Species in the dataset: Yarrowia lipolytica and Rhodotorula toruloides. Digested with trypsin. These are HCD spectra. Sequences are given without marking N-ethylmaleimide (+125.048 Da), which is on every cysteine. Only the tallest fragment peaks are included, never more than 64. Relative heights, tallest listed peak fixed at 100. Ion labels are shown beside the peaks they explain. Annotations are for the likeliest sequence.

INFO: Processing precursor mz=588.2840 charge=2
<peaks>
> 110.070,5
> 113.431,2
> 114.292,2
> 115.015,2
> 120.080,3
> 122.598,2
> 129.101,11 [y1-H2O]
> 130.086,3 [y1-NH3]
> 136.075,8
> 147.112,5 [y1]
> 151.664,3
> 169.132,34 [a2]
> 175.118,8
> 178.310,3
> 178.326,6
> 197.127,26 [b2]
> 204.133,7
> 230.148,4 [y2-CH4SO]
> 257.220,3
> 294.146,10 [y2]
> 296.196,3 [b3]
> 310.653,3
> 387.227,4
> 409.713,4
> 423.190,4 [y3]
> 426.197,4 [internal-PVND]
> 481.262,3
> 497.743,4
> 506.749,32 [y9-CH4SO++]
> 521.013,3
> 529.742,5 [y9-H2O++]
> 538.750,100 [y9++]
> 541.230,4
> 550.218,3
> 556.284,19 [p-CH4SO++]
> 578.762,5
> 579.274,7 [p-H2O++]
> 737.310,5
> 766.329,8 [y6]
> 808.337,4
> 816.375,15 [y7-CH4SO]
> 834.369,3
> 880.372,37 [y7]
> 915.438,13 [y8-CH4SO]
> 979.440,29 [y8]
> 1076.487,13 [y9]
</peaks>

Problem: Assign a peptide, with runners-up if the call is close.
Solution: VPVNDDIEM[Oxidation]K
P(correct): 99%

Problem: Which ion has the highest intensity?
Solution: The m/z 538.750 peak is y9++, meaning the last 9 residues (PVNDDIEMK), charge 2+.